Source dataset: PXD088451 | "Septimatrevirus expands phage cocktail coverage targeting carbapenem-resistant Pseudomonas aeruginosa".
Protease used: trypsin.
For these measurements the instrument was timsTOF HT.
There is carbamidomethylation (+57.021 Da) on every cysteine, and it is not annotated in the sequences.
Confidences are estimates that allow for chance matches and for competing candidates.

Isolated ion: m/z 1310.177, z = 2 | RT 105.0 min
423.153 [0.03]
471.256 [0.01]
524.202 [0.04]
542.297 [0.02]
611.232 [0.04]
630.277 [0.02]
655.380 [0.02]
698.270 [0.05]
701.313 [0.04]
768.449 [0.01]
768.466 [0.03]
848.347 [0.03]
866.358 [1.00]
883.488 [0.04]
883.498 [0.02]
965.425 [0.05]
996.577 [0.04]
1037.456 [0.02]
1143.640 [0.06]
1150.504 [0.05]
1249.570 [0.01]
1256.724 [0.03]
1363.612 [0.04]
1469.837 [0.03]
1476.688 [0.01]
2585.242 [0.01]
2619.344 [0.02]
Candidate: SAIAQALLDLFLNVNAVPASSTGEAM(+15.99)
How sure: 0.99
Calculated monoisotopic mass: 2618.3262 Da
Intensity explained: 93%
Backbone bonds with an ion: 16 of 25
Peptide ends: one end was not made by the enzyme
Labelled peaks: y9 (866.36); b11 (1143.64); y12 (1150.50); y10 (965.43); y7 (698.27); b10 (996.58); y14 (1363.61); b9 (883.49); y6 (611.23); y5 (524.20); b12 (1256.72); b14 (1469.84); y9-H2O (848.35); y4 (423.15); b8 (768.47); precursor (2619.34); b6 (542.30); b7 (655.38); y15 (1476.69); y13 (1249.57); b5 (471.26)